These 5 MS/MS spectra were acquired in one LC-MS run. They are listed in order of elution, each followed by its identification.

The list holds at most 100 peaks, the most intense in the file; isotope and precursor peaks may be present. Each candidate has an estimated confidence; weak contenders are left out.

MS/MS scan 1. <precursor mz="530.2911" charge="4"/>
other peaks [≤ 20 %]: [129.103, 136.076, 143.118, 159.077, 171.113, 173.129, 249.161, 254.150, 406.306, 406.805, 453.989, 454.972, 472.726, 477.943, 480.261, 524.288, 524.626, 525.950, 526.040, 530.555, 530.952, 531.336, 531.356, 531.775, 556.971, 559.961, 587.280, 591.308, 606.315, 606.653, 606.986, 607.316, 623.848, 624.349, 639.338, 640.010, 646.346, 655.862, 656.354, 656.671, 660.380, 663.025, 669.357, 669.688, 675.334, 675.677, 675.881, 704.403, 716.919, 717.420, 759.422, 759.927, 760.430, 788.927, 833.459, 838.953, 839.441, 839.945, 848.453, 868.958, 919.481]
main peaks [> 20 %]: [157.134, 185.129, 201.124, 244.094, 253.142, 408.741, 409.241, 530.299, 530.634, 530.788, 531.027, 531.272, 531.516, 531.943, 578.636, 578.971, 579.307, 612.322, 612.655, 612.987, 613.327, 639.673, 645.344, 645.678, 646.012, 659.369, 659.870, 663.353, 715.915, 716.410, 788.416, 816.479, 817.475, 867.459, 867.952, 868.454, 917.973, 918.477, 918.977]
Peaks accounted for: 591.308 [y6]; 704.403 [y7]; 867.459 [y8]; 655.862 [y12^2]; 788.416 [y15^2]; 525.950 [y15^3]; 838.953 [y16^2]; 578.636 [y17^3]; 917.973 [y18^2]; 612.322 [y18^3]; 645.344 [y19^3]; 185.129 [b2]; 129.103 [y1-H2O]; 157.134 [a2]; 526.040 [p-NH3^4]; 136.076 [imm(Y)]; 578.971 [y17^3 M+1]; 579.307 [y17^3 M+2]; 612.655 [y18^3 M+1]; 612.987 [y18^3 M+2]; 918.477 [y18^2 M+1]; 918.977 [y18^2 M+2]; 919.481 [y18^2 M+3]
Sequence: IAVTGTGAHPAFKYLAQTSGK [99%]
Chemical formula: C96H152N26O28
Precursor mass error: +3.9 ppm
Matched intensity: 33%
Cleavages seen: 9 of 20
From protein: Glutathione peroxidase 7 (GPX7, Q96SL4)
Position in protein: 118-138

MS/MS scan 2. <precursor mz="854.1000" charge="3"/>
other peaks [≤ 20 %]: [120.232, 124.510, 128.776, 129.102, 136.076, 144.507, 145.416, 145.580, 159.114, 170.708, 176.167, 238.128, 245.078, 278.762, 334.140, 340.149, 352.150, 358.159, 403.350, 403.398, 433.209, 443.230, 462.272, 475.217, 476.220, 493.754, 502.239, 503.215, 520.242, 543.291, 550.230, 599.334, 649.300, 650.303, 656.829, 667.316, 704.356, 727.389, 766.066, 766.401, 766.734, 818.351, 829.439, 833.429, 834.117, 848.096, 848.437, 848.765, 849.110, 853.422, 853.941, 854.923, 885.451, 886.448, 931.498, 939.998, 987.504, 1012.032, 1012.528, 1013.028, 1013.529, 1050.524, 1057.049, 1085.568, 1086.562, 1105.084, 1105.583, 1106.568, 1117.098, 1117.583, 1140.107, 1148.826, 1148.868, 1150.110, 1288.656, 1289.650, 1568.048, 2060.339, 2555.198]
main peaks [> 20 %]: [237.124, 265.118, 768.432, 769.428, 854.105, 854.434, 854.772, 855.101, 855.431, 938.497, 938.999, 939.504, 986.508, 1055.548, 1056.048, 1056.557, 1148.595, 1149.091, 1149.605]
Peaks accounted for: 462.272 [y4]; 599.334 [y5]; 727.389 [y7]; 885.451 [y9]; 443.230 [y9^2]; 986.508 [y10]; 493.754 [y10^2]; 1085.568 [y11]; 543.291 [y11^2]; 938.497 [y18^2]; 1012.032 [y19^2]; 1055.548 [y20^2]; 1105.084 [y21^2]; 1148.595 [y22^2]; 766.066 [y22^3]; 265.118 [b2]; 352.150 [b3]; 129.102 [y1-H2O]; 334.140 [b3-H2O]; 433.209 [b4-H2O]; 520.242 [b5-H2O]; 667.316 [b6-H2O]; 237.124 [a2]; 848.096 [p-H2O^3]; 854.105 [p^3]; 136.076 [imm(Y)]; 238.128 [a2 M+1]; 766.401 [y22^3 M+1]; 766.734 [y22^3 M+2]; 848.437 [p-H2O^3 M+1]; 848.765 [p-H2O^3 M+2]; 854.434 [p^3 M+1]; 854.772 [p^3 M+2]; 855.101 [p^3 M+3]; 886.448 [y9 M+1]; 938.999 [y18^2 M+1]; 939.504 [y18^2 M+2]; 939.998 [y18^2 M+3]; 987.504 [y10 M+1]; 1012.528 [y19^2 M+1]; 1013.028 [y19^2 M+2]; 1013.529 [y19^2 M+3]; 1056.048 [y20^2 M+1]; 1056.557 [y20^2 M+2]; 1086.562 [y11 M+1]; 1149.091 [y22^2 M+1]
Sequence: TYSVSFPM[Oxidation]FSKIAVTGTGAHPAFK [90%]
Chemical formula: C119H178N28O33S
Precursor mass error: -2.0 ppm
Matched intensity: 72%
Cleavages seen: 11 of 23
From protein: Glutathione peroxidase 7 (GPX7, Q96SL4)
Position in protein: 107-130

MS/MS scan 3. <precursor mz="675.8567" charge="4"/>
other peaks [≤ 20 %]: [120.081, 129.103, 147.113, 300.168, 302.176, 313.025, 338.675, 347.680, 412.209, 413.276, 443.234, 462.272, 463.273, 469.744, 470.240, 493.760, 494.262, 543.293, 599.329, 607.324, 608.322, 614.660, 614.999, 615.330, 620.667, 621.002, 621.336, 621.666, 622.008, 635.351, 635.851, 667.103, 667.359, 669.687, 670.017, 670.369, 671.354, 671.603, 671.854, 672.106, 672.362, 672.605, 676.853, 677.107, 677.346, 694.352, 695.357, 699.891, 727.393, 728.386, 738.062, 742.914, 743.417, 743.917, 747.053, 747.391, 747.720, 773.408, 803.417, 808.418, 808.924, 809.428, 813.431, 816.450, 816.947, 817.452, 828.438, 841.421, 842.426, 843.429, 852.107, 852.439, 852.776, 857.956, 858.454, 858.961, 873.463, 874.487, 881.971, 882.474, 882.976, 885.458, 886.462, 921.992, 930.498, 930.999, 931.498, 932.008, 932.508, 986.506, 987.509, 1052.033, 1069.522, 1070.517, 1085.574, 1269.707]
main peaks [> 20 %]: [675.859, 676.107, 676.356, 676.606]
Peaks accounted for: 147.113 [y1]; 462.272 [y4]; 599.329 [y5]; 300.168 [y5^2]; 670.369 [y6]; 727.393 [y7]; 828.438 [y8]; 885.458 [y9]; 443.234 [y9^2]; 986.506 [y10]; 493.760 [y10^2]; 1085.574 [y11]; 543.293 [y11^2]; 1269.707 [y13]; 635.351 [y13^2]; 742.914 [y15^2]; 816.450 [y16^2]; 881.971 [y17^2]; 930.498 [y18^2]; 620.667 [y18^3]; 669.687 [y19^3]; 607.324 [b5]; 694.352 [b6]; 347.680 [b6^2]; 841.421 [b7]; 469.744 [b8^2]; 1069.522 [b9]; 808.418 [b14^2]; 857.956 [b15^2]; 747.053 [b21^3]; 852.107 [b24^3]; 129.103 [y1-H2O]; 873.463 [y17-NH3^2]; 921.992 [y18-NH3^2]; 338.675 [b6-H2O^2]; 412.209 [b7-H2O^2]; 813.431 [a7]; 671.354 [p-H2O^4]; 671.603 [p-NH3^4]; 675.859 [p^4]; 120.081 [imm(F)]; 463.273 [y4 M+1]; 494.262 [y10^2 M+1]; 608.322 [b5 M+1]; 621.002 [y18^3 M+1]; 621.336 [y18^3 M+2]; 621.666 [y18^3 M+3]; 635.851 [y13^2 M+1]; 670.017 [y19^3 M+1]; 671.854 [p-NH3^4 M+1]; 672.106 [p-NH3^4 M+2]; 672.362 [p-NH3^4 M+3]; 695.357 [b6 M+1]; 743.417 [y15^2 M+1]; 743.917 [y15^2 M+2]; 747.391 [b21^3 M+1]; 747.720 [b21^3 M+2]; 808.924 [b14^2 M+1]; 809.428 [b14^2 M+2]; 816.947 [y16^2 M+1]; 817.452 [y16^2 M+2]; 842.426 [b7 M+1]; 843.429 [b7 M+2]; 852.439 [b24^3 M+1]; 852.776 [b24^3 M+2]; 858.454 [b15^2 M+1]; 858.961 [b15^2 M+2]; 886.462 [y9 M+1]; 930.999 [y18^2 M+1]; 931.498 [y18^2 M+2]; 932.008 [y18^2 M+3]; 987.509 [y10 M+1]; 1070.517 [b9 M+1]
Sequence: RTYSVSFPMFSKIAVTGTGAHPAFK [99%]
Chemical formula: C125H190N32O33S
Precursor mass error: +3.1 ppm
Matched intensity: 43%
Cleavages seen: 16 of 24
From protein: Glutathione peroxidase 7 (GPX7, Q96SL4)
Position in protein: 106-130

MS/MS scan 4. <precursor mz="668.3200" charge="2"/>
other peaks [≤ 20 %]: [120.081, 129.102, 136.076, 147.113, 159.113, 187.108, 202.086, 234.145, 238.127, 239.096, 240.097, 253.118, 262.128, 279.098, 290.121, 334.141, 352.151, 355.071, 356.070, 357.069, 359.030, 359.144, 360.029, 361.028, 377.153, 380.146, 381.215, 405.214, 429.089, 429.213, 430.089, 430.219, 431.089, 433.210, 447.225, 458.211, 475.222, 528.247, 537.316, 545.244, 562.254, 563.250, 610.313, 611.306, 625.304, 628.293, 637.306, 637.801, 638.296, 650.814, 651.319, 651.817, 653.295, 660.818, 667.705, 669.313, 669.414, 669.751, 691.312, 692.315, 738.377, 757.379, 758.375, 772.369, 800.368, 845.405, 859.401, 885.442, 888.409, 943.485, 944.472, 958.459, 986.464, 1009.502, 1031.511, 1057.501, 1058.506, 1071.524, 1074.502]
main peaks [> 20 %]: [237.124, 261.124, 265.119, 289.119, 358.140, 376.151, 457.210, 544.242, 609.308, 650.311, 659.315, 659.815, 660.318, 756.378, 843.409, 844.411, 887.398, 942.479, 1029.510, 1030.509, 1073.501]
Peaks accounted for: 147.113 [y1]; 234.145 [y2]; 381.215 [y3]; 609.308 [y5]; 756.378 [y6]; 843.409 [y7]; 942.479 [y8]; 1029.510 [y9]; 129.102 [y1-H2O]; 289.119 [b2-H2O]; 376.151 [b3-H2O]; 475.222 [b4-H2O]; 562.254 [b5-H2O]; 659.315 [p-H2O^2]; 159.113 [int SV-CO]; 187.108 [int SV]; 120.081 [imm(F)]; 136.076 [imm(Y)]; 290.121 [b2-H2O M+1]; 377.153 [b3-H2O M+1]; 610.313 [y5 M+1]; 659.815 [p-H2O^2 M+1]; 660.318 [p-H2O^2 M+2]; 660.818 [p-H2O^2 M+3]; 757.379 [y6 M+1]; 758.375 [y6 M+2]; 844.411 [y7 M+1]; 943.485 [y8 M+1]; 1030.509 [y9 M+1]; 1031.511 [y9 M+2]
Sequence: [Acetyl]-TYSVSFPMFSK [99%]
Chemical formula: C63H90N12O18S
Precursor mass error: +2.8 ppm
Matched intensity: 47%
Cleavages seen: 8 of 10
From protein: Glutathione peroxidase 7 (GPX7, Q96SL4)
Position in protein: 107-117

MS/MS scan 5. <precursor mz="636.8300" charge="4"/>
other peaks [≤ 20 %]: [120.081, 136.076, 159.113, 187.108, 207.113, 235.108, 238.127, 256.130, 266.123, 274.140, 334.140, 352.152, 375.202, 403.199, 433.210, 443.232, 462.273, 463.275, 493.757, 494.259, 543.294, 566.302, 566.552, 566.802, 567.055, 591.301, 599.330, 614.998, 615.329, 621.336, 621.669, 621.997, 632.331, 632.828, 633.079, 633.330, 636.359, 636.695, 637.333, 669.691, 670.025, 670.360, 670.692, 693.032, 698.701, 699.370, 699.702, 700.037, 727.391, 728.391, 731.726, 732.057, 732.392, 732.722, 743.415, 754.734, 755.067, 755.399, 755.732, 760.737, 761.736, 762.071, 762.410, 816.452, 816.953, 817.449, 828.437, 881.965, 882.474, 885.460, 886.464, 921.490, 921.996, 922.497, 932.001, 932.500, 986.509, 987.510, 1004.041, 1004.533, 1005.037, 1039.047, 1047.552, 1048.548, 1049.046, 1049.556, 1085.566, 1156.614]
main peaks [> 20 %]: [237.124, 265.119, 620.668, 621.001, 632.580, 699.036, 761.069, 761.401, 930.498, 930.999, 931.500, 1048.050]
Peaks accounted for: 462.273 [y4]; 599.330 [y5]; 727.391 [y7]; 828.437 [y8]; 885.460 [y9]; 443.232 [y9^2]; 986.509 [y10]; 493.757 [y10^2]; 543.294 [y11^2]; 1156.614 [y12]; 816.452 [y16^2]; 881.965 [y17^2]; 930.498 [y18^2]; 620.668 [y18^3]; 1004.041 [y19^2]; 669.691 [y19^3]; 1047.552 [y20^2]; 698.701 [y20^3]; 731.726 [y21^3]; 760.737 [y22^3]; 265.119 [b2]; 352.152 [b3]; 921.490 [y18-H2O^2]; 334.140 [b3-H2O]; 433.210 [b4-H2O]; 237.124 [a2]; 632.331 [p-H2O^4]; 632.580 [p-NH3^4]; 159.113 [int SV-CO]; 187.108 [int SV]; 207.113 [int SF-CO]; 235.108 [int SF]; 256.130 [int SVS-H2O]; 274.140 [int SVS]; 591.301 [int PMFSK]; 120.081 [imm(F)]; 136.076 [imm(Y)]; 238.127 [a2 M+1]; 266.123 [b2 M+1]; 463.275 [y4 M+1]; 494.259 [y10^2 M+1]; 621.001 [y18^3 M+1]; 621.336 [y18^3 M+2]; 621.669 [y18^3 M+3]; 632.828 [p-NH3^4 M+1]; 633.079 [p-NH3^4 M+2]; 633.330 [p-NH3^4 M+3]; 699.036 [y20^3 M+1]; 699.370 [y20^3 M+2]; 699.702 [y20^3 M+3]; 728.391 [y7 M+1]; 732.057 [y21^3 M+1]; 732.392 [y21^3 M+2]; 732.722 [y21^3 M+3]; 761.069 [y22^3 M+1]; 761.401 [y22^3 M+2]; 761.736 [y22^3 M+3]; 816.953 [y16^2 M+1]; 817.449 [y16^2 M+2]; 882.474 [y17^2 M+1]; 886.464 [y9 M+1]; 921.996 [y18-H2O^2 M+1]; 922.497 [y18-H2O^2 M+2]; 930.999 [y18^2 M+1]; 931.500 [y18^2 M+2]; 932.001 [y18^2 M+3]; 987.510 [y10 M+1]; 1048.050 [y20^2 M+1]; 1048.548 [y20^2 M+2]; 1049.046 [y20^2 M+3]
Sequence: TYSVSFPMFSKIAVTGTGAHPAFK [99%]
Chemical formula: C119H178N28O32S
Precursor mass error: +1.0 ppm
Matched intensity: 85%
Cleavages seen: 15 of 23
From protein: Glutathione peroxidase 7 (GPX7, Q96SL4)
Position in protein: 107-130

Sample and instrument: The sample material stems from Homo sapiens. The enzyme used for digestion was trypsin. These are HCD spectra.